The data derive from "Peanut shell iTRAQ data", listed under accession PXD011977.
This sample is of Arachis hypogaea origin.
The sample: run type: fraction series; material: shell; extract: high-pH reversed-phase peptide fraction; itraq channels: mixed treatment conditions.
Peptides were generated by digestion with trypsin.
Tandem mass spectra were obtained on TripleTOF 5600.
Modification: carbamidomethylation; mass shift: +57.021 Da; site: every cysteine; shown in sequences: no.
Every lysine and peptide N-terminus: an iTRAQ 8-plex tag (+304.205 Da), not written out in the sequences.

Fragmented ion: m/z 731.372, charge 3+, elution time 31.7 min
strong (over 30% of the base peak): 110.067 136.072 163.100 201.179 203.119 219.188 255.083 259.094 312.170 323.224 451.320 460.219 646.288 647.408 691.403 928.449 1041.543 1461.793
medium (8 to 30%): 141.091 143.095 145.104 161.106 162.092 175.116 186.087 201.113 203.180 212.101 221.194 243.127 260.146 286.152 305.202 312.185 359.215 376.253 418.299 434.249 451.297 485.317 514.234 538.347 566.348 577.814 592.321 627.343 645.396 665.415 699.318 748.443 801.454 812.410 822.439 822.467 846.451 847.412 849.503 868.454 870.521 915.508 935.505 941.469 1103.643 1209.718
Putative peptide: TVAATTCLEELANSDHR
ID confidence: 0.90
Next best: none close
Modified residues: only the fixed ones | Chemical formula: C83[13C]7H150N27[15N]O33S | Monoisotopic mass: 2191.0846 Da | Explained intensity: 9% | Precursor neutral mass: 2191.094 Da | Residues whose order the peaks leave open: T1-A4, C7-E10, A12-N13, S14-H16
Explained peaks: 175.116 y1 +R, 514.234 y4 +SDH, 699.318 y6 +AN, 812.410 y7 +L, 647.408 b4, 748.443 b5 +T, 849.503 b6 +T